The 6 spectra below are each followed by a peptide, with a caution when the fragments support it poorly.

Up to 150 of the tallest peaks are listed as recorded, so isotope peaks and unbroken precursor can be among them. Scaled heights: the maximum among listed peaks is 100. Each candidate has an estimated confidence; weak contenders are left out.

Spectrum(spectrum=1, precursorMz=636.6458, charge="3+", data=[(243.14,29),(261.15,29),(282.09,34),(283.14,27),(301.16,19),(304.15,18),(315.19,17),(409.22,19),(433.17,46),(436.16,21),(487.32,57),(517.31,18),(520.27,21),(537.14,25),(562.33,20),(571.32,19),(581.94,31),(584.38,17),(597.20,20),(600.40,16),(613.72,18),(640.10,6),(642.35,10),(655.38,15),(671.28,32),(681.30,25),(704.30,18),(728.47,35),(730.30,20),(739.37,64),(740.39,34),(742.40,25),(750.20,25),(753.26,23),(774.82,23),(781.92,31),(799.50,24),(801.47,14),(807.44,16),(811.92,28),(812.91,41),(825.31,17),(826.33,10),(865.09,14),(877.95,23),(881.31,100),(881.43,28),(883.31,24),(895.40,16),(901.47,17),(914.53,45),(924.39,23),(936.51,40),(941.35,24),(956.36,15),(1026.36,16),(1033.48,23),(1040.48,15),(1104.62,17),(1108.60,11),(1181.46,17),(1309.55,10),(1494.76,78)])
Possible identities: {"GPMQAMNEIDAQLLLNK with a sodium ion in place of a proton (+21.982 Da); the site is not settled": "fairly confident"}
Source protein: Equatorin (Eqtn, Q9D9V2)
Ion assignments:
881.31: b8
1494.76: y13
739.37: y13-NH3^2
487.32: y4
914.53: y8
728.47: y6
261.15: y2
243.14: y2-H2O
811.92: y14^2
799.50: y7
730.30: b7
600.40: y5

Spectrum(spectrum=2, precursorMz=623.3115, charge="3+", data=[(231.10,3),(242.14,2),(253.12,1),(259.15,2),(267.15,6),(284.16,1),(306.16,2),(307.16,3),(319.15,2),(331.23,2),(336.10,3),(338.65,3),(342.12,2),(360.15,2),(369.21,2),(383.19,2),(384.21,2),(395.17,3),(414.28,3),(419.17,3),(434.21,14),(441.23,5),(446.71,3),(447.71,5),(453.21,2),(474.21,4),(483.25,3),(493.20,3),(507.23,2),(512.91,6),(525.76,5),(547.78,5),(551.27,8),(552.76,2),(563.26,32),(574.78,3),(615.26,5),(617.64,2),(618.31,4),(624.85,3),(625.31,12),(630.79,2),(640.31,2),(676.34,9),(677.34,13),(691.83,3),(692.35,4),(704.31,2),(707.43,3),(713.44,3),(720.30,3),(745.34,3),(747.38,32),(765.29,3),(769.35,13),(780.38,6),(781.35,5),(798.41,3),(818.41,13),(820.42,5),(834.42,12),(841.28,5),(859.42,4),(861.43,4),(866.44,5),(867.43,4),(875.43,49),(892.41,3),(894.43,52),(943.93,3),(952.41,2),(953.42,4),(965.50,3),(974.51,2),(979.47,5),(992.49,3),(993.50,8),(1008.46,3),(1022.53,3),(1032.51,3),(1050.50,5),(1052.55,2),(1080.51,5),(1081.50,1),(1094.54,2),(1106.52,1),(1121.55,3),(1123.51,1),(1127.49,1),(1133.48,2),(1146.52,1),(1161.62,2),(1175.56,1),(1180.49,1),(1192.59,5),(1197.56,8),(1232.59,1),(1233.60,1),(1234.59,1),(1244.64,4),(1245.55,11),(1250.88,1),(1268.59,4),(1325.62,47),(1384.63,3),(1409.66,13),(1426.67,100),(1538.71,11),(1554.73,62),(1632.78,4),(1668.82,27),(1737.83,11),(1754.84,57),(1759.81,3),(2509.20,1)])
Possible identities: unidentified

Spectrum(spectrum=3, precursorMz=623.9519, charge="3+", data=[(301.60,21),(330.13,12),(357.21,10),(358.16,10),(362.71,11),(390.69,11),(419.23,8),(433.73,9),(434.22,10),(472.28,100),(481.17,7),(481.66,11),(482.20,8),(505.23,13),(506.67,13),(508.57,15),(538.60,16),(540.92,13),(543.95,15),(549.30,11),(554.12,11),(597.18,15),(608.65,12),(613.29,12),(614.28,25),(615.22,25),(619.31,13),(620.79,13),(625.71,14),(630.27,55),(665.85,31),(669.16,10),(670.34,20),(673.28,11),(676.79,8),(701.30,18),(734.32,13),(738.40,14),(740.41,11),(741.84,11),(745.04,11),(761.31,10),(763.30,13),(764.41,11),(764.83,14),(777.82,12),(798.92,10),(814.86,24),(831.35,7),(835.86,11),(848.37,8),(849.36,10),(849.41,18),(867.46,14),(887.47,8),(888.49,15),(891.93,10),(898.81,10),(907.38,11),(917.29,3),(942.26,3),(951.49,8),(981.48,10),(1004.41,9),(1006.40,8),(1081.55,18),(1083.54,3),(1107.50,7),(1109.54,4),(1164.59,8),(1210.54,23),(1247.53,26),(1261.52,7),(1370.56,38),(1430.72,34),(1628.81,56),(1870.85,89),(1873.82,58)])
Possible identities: no confident match

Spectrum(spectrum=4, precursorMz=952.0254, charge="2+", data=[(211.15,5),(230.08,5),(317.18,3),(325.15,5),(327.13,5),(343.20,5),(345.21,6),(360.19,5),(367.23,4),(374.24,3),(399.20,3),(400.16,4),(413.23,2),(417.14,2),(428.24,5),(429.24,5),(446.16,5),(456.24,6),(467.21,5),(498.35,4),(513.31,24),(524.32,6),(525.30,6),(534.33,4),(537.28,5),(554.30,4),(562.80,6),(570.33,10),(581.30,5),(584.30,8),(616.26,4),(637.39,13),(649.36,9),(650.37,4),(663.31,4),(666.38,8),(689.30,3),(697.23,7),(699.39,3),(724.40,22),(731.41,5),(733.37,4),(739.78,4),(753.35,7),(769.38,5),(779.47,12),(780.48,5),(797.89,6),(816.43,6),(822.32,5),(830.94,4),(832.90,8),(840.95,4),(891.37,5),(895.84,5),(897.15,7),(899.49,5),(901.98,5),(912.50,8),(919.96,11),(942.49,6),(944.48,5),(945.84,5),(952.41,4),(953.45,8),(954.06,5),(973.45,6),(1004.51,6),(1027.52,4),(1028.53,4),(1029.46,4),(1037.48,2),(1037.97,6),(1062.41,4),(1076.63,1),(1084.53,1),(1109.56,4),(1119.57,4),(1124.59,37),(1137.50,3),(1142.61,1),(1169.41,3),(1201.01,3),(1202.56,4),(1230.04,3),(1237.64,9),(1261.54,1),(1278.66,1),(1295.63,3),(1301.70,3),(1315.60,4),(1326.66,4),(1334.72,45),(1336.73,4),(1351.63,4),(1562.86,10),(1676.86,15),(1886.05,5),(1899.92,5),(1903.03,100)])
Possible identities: {"LLNN(deam)LPLPDYVHPQLR": "leaning", "LLN(deam)NLPLPDYVHPQLR": "doubtful"}
Localization is not certain.
Source protein: Armadillo repeat-containing protein 12 (Armc12, Q80X86)
Ion assignments for the first candidate:
1903.03: p
1334.72: y11
1124.59: y9
513.31: y4
724.40: y12^2
1676.86: y14
779.47: b7
1562.86: y13
649.36: b6-NH3
666.38: b6
912.50: y7
562.80: y9^2
456.24: b4
650.37: y5
1027.52: y8

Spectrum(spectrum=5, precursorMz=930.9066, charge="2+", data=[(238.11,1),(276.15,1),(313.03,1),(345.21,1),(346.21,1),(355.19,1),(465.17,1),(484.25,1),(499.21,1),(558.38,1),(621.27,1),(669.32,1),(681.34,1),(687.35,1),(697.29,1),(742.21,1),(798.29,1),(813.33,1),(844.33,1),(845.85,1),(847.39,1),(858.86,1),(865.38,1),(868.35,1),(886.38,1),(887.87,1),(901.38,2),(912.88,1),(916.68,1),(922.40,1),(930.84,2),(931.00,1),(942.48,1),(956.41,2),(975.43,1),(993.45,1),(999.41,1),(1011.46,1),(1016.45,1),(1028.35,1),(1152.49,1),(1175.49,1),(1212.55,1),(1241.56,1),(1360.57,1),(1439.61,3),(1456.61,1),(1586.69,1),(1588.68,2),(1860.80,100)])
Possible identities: {"ATTVQWC(cam)AVSNSEEEK and a sodium ion in place of a proton (+21.982 Da), position not fixed by the fragments": "doubtful"}
Ion assignments:
1860.80: p
1439.61: b13-NH3
901.38: b8-NH3
1456.61: b13
499.21: y9-NH3^2
886.38: y15-H2O^2
276.15: y2
687.35: b6
847.39: b7
922.40: p-NH3^2
844.33: y7
1360.57: y11

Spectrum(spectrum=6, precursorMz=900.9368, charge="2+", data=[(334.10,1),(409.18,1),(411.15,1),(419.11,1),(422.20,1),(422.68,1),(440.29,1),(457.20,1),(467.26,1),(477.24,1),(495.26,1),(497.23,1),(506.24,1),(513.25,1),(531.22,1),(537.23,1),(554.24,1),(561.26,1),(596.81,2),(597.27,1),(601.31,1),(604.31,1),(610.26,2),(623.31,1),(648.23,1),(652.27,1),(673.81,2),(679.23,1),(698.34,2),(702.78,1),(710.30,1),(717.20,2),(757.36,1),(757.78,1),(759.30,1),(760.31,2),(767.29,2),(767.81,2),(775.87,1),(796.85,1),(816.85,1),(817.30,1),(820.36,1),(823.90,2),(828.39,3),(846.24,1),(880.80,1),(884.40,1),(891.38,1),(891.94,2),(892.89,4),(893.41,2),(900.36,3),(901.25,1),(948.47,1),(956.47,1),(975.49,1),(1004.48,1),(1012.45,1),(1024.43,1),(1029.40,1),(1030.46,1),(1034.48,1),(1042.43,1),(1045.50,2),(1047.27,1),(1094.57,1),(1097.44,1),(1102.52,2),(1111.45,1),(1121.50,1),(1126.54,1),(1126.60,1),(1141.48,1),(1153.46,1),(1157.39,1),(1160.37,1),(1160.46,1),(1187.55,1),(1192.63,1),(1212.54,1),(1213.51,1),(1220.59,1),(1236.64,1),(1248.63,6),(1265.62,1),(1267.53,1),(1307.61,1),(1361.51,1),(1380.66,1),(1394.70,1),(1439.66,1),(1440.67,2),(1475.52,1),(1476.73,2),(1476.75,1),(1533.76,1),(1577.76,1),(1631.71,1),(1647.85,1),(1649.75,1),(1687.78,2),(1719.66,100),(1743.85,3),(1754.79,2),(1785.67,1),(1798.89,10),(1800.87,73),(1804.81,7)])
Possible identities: {"GPP(ox)GPMGPPGLAGPPGESGR": "doubtful", "GPPGPM(ox)GPPGLAGPPGESGR": "doubtful"}
Localization is not certain.
Ion assignments for the first candidate:
1800.87: p
1248.63: y14
1743.85: y19
1045.50: b12
823.90: y18^2
891.94: p-H2O^2
1476.73: y16
610.26: b7
1102.52: b13
956.47: b11-H2O
422.20: b5
1533.76: y17
1094.57: y12

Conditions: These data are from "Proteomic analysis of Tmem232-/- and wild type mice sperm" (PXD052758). The sample was taken from Mus musculus. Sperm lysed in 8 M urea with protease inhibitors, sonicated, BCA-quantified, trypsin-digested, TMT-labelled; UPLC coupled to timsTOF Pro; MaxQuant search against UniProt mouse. Enzyme: trypsin. The instrument was timsTOF Pro. Multiply charged fragments may be listed at their singly charged m/z, since the data were charge-deconvoluted.